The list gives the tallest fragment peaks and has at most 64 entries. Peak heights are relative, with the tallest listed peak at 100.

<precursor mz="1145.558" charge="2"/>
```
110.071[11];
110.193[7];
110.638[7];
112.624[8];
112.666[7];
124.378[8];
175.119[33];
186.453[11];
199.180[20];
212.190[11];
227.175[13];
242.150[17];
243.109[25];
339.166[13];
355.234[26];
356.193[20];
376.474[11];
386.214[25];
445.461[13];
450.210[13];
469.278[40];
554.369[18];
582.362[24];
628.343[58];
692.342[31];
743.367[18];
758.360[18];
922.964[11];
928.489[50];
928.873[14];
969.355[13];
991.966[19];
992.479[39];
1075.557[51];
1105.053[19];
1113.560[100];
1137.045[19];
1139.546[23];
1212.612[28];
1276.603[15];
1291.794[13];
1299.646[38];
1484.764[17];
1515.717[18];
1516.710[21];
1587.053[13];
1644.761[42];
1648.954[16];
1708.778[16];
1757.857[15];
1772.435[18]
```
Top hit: LLQNIESESHFGKDLEM(ox)QR
Probability: 0.99
PTMs: oxidation on M17
Matched intensity: 71%
Backbone bonds with an ion: 10 of 18
Peak annotations: 110.07 is Imm-H, 175.12 is y1, 199.18 is a2, 227.18 is b2, 355.23 is b3, 356.19 is internal-LQN, 386.21 is y3-64, 450.21 is y3, 469.28 is b4, 554.37 is a5, 582.36 is b5, 628.34 is y5-64, 692.34 is y5, 743.37 is y6-64, 928.49 is y8-64, 992.48 is y8, 1075.56 is y9-64, 1113.56 is parent-64^2, 1137.05 is parent-17^2, 1139.55 is y9, 1212.61 is y10-64, 1276.60 is y10, 1299.65 is y11-64, 1515.72 is y13-64, 1516.71 is y13-64+i, 1644.76 is y14-64, 1708.78 is y14

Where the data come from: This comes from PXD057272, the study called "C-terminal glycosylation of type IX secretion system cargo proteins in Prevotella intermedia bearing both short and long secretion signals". Sample from Prevotella intermedia ATCC 25611 = DSM 20706. Experimental condition: strain: ATCC 25611; medium: brain-heart infusion and tryptic soy broth with hemin, vitamin K and cysteine; time: 24 h growth. Protease: trypsin. The experiment used Orbitrap Fusion Lumos as its mass spectrometer.